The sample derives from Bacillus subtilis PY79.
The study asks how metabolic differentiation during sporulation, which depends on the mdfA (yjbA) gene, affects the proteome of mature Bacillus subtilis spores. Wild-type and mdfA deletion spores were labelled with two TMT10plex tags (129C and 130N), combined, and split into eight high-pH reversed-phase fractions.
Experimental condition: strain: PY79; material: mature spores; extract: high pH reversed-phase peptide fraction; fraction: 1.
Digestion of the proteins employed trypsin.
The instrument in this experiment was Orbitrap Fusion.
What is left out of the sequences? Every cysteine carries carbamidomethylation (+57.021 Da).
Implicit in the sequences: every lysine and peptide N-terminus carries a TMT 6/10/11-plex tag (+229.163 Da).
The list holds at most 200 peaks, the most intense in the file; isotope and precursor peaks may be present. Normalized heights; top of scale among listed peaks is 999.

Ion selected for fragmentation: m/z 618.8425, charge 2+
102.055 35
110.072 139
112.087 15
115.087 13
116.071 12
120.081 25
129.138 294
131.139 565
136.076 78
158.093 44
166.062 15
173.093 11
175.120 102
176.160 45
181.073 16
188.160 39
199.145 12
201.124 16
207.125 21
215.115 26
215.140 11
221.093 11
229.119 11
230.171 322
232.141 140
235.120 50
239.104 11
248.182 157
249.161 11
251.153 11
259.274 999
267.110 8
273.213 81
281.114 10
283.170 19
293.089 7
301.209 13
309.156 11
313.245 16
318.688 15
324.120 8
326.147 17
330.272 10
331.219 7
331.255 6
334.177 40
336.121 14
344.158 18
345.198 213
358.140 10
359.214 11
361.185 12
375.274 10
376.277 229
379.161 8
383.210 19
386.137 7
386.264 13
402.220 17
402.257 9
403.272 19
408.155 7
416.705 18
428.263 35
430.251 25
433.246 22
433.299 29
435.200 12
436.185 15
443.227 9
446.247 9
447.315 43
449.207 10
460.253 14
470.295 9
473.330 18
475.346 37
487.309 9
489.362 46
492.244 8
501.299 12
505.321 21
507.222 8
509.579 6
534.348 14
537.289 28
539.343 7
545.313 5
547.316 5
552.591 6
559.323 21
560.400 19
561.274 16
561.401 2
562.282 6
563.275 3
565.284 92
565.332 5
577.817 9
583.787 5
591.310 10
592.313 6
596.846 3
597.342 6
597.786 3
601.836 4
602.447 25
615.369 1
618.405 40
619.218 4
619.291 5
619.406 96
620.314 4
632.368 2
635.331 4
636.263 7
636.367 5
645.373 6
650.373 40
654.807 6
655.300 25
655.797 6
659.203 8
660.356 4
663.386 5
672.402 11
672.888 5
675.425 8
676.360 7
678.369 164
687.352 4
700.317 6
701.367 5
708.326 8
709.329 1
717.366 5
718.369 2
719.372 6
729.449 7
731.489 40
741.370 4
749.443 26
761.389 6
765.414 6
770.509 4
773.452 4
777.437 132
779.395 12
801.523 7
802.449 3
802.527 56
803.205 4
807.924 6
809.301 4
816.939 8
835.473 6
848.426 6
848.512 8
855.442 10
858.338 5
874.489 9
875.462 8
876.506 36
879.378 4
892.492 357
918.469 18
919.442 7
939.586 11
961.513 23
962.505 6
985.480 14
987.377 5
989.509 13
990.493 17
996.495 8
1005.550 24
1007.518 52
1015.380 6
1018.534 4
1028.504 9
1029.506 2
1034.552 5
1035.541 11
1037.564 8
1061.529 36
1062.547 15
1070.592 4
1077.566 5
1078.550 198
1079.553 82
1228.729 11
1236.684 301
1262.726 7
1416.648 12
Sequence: DGYIVVEGR
Reliability: 99%
Close rivals: n/a
PTMs: only the fixed ones
Mass error: -0.7 ppm
Intensity explained: 46%
Cleavages seen: 8 of 8
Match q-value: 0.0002
Taxon: Bacillus subtilis
Observed mass: 1235.670 Da
Order not shown by the fragments: none
Fragment ions: 102.055 Imm-E | 112.087 Imm-R-NH3 | 129.138 tag reporter | 131.139 tag reporter | 136.076 Imm-Y | 158.093 y1-NH3 | 175.120 y1 | 215.115 y2-NH3 | 230.171 cleaved tag | 232.141 y2 | 334.177 internal GYI | 344.158 y3-NH3 | 345.198 b1 | 361.185 y3 | 402.220 b2 | 433.246 internal GYIV | 443.227 y4-NH3 | 460.253 y4 | 537.289 a3 | 559.323 y5 | 565.284 b3 | 650.373 a4 | 660.356 b4-H2O | 672.402 y6 | 678.369 b4 | 749.443 a5 | 777.437 b5 | 835.473 y7 | 848.512 a6 | 874.489 y8-H2O | 875.462 y8-NH3 | 876.506 b6 | 892.492 y8 | 1005.550 b7 | 1236.684 prec